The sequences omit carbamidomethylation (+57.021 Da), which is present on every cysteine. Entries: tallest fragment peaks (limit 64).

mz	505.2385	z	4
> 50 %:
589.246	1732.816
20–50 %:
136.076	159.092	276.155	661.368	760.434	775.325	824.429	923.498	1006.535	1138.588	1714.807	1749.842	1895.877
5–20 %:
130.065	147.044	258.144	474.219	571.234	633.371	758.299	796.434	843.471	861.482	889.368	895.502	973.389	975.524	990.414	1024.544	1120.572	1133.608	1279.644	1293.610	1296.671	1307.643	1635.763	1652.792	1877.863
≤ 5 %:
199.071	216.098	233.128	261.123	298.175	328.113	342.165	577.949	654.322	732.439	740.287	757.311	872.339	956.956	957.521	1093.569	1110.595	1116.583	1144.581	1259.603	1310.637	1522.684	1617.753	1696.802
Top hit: no peptide assigned
Measured neutral mass: 2016.925 Da

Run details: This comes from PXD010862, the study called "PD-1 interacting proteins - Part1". Sampled organism(s): Mus musculus. Recorded for this sample: material: CD4+ effector T cells; extract: Strep-Tactin affinity purification of PD-1 complexes. Digestion protease: trypsin. Analysis was carried out on Orbitrap Fusion Lumos. Fragments with a clear isotope pattern were recalculated as singly charged ions.